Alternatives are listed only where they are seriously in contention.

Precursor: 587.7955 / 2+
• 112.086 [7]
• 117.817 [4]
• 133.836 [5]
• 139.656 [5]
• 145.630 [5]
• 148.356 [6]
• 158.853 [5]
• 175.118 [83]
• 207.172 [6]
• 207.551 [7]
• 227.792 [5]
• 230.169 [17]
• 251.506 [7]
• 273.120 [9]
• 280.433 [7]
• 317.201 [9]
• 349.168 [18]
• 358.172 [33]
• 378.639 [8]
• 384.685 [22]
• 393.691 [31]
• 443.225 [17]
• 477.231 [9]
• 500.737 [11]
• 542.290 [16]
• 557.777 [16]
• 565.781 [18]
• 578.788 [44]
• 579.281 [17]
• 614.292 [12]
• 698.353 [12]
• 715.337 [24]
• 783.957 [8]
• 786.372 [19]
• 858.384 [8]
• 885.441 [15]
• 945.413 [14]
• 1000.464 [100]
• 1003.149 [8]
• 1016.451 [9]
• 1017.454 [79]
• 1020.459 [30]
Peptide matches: {"(+229.16)-SC(+57.02)HTAVDR": "99%"}
Elemental formula: C44[13C]4H80N15[15N]O16S
Precursor mass error: +0.1 ppm
Intensity explained: 66%
Observed mass: 1173.576 Da
Residues whose order the peaks leave open: none
Fragment assignments:
112.09 R-NH3 immonium
175.12 y1+
230.17 cleaved tag
273.12 y2-NH3+
317.20 b1+
349.17 b4-H2O++
358.17 b4++
384.69 b5-H2O++
393.69 b5++
443.23 b6++
477.23 b2+
500.74 b7++
578.79 precursor-H2O++
579.28 precursor-NH3++
614.29 b3+
698.35 y6+
715.34 b4+
786.37 b5+
858.38 y7+
885.44 b6+
1000.46 b7+

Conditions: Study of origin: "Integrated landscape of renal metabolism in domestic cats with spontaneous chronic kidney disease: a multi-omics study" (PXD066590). Origin (species): Felis catus. The sample: material: kidney cortex. enzyme=trypsin. The instrument used was Orbitrap Fusion Lumos.